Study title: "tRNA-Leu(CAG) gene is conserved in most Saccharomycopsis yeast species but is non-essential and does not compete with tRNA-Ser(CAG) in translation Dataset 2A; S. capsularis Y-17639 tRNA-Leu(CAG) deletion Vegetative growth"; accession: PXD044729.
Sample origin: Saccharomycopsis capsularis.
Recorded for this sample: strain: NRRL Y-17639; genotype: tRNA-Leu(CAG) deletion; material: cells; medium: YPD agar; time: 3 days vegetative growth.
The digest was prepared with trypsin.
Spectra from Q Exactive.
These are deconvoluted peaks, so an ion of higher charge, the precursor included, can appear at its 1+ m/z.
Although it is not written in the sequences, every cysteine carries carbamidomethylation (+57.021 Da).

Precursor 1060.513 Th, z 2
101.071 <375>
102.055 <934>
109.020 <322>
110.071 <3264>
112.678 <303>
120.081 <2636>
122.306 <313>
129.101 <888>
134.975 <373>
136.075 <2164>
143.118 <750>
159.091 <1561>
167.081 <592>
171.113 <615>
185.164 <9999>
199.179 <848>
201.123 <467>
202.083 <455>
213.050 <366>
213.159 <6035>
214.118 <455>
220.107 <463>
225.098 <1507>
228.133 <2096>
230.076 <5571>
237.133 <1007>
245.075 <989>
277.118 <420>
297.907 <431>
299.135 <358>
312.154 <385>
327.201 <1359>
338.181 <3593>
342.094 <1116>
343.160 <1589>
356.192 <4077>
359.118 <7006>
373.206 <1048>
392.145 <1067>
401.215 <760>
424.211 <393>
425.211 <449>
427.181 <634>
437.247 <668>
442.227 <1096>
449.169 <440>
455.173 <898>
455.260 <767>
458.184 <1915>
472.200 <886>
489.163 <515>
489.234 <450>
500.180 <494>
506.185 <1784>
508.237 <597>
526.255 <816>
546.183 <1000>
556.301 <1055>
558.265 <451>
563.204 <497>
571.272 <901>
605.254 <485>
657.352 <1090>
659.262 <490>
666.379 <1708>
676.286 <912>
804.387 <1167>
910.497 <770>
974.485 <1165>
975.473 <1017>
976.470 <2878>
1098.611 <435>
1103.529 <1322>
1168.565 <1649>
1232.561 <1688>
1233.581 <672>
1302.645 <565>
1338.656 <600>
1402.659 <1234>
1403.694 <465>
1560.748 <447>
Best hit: VINDEFGIEEGLM[Oxidation]TTVHSI
Confidence in the match: high
Not ruled out: none found
Share of listed intensity explained: 68%
Bonds covered: 13 of 18
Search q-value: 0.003
Protein match: Glyceraldehyde-3-phosphate dehydrogenase (DASC09_001690, A0AAV5QDP2)
Position in protein: 160-178
Ion assignments: 356.192 y3, 455.260 y4, 556.301 y5, 657.352 y6, 804.387 y7, 974.485 y9, 1103.529 y10, 1232.561 y11, 1402.659 y13, 213.159 b2, 327.201 b3, 442.227 b4, 571.272 b5, 201.123 y2-H2O, 338.181 y3-H2O, 437.247 y4-H2O, 910.497 y9-CH4SO, 424.211 b4-H2O, 425.211 b4-NH3, 185.164 a2, 143.118 internal GI-CO, 171.113 internal GI, 202.083 internal ND-CO, 225.098 internal HS, 228.133 internal IN, 230.076 internal ND, 237.133 internal VH, 245.075 internal DE, 277.118 internal EF, 343.160 internal IND, 359.118 internal NDE, 392.145 internal DEF, 472.200 internal INDE, 506.185 internal NDEF, 102.055 Imm-E, 110.071 Imm-H, 120.081 Imm-F